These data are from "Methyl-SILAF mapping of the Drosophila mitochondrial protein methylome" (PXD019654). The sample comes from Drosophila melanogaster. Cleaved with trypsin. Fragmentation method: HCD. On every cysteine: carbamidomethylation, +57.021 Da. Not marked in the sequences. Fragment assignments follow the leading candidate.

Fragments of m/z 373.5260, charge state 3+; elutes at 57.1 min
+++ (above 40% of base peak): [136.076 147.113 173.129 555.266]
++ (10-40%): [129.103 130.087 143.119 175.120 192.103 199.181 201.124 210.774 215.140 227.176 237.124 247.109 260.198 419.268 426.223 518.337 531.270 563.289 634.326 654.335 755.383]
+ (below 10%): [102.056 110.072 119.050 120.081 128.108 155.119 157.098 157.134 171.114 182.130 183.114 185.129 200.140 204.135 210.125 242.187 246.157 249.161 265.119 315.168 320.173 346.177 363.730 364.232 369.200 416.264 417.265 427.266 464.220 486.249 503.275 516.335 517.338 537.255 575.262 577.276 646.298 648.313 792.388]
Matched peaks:
y1 +R: 175.120
y3 +GH: 369.200
y4 +G: 426.223
y5 +E: 555.266
y6 +V: 654.335
y7 +T: 755.383
b2 +SL: 201.124
y5-H2O: 537.255
b2-H2O: 183.114
b3-H2O: 346.177
a2: 173.129
immonium E: 102.056
immonium H: 110.072
immonium Y: 136.076
Match: SLYTVEGGHR
Confidence: 0.99
Alternative assignments: none close
Calculated mass: 1117.5516 Da | Mass error: +4.1 ppm | Cleavages seen: 7 of 9 | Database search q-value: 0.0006 | Observed mass: 1117.556 Da | Residues the ladder does not order: S1-L2, G8-H9